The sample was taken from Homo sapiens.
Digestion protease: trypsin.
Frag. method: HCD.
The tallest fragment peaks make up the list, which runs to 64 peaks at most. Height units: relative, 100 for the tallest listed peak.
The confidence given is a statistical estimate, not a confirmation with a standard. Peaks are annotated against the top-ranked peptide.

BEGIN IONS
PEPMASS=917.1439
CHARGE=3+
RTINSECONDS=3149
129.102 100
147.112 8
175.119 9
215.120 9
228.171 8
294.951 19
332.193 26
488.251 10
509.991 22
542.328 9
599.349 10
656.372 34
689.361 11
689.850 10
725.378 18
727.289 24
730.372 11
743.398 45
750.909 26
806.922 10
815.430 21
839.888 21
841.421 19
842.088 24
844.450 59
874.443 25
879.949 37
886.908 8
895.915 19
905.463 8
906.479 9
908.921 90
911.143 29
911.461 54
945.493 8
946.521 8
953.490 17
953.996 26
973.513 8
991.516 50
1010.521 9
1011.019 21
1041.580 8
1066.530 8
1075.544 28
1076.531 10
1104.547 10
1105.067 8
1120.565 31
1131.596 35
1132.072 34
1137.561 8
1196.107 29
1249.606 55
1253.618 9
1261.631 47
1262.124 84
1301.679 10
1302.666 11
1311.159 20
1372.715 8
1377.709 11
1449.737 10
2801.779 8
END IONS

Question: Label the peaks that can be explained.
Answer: 147.112 y1 +K; 332.193 y3 +GQ; 542.328 y5 +PL; 599.349 y6 +G; 656.372 y7 +G; 743.398 y8 +S; 844.450 y9 +T; 991.516 y10 +F; 1120.565 y11 +E; 1249.606 y12 +E; 1377.709 y13 +K; 689.361 y13^2; 1010.521 y19^2; 1131.596 y21^2 +LE; 1196.107 y22^2 +E; 1261.631 y23^2 +M; 841.421 y23^3; 1311.159 y24^2 +V; 874.443 y24^3; 228.171 b2 +KV; 488.251 b4 +ME; 730.372 b6 +LE; 1301.679 b11; 1372.715 b12 +A; 750.909 b13^2 +K; 815.430 b14^2 +E; 879.949 b15^2 +E; 953.490 b16^2 +F; 1104.547 b20^2; 129.102 y1-H2O; 973.513 y10-H2O; 1066.530 y20-NH3^2; 1041.580 b9-NH3; 806.922 b14-NH3^2; 911.143 p-H2O^3; 911.461 p-NH3^3; 953.996 b16^2+i; 1262.124 y23^2+i

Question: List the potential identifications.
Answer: KVMELESKLNEAKEEFTSGGPLGQK
Certainty: 0.99